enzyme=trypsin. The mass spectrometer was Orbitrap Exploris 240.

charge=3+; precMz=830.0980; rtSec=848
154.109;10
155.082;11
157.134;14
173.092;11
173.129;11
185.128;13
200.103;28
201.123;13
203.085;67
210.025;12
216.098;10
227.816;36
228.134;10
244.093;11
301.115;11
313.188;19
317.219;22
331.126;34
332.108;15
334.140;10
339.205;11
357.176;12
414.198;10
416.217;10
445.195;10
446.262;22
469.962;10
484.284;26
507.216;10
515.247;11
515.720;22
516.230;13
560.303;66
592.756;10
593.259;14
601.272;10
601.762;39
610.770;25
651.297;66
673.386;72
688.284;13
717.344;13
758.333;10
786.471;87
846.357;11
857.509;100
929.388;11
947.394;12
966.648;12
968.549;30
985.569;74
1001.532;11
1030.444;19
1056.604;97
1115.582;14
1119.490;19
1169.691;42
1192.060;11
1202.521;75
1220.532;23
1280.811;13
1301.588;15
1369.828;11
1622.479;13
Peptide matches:
1. TN(+0.98)DIAGDGTTTATVLAQAILNEGIK [75%]
2. anything else [25%]
Measured neutral mass: 2487.272 Da
Peak annotations: y8 at 857.509, y10 at 1056.604, y7 at 786.471, b13-H2O at 1202.521, y9 at 985.569, y6 at 673.386, y5 at 560.303, y11 at 1169.691, internal GDGT at 331.126, y9-NH3 at 968.549, internal AQ at 200.103, y9-H2O^2+ at 484.284, b13 at 1220.532, y4 at 446.262, y3 at 317.219, b11-H2O at 1030.444, internal LAQ at 313.188, b12 at 1119.490, b14-H2O at 1301.588, b3 at 332.108, internal IA-CO at 157.134, b5 at 516.230, internal IA at 185.128, internal TV at 201.123, b7 at 688.284, internal LNE at 357.176, b10 at 947.394, y13 at 1369.828, internal TA-H2O at 155.082, internal TV-CO at 173.129, internal NEG at 301.115, internal NE at 244.093, b9 at 846.357, b10-H2O at 929.388, internal TA at 173.092, internal NE-CO at 216.098, b4 at 445.195, internal LNEG at 414.198, internal LN at 228.134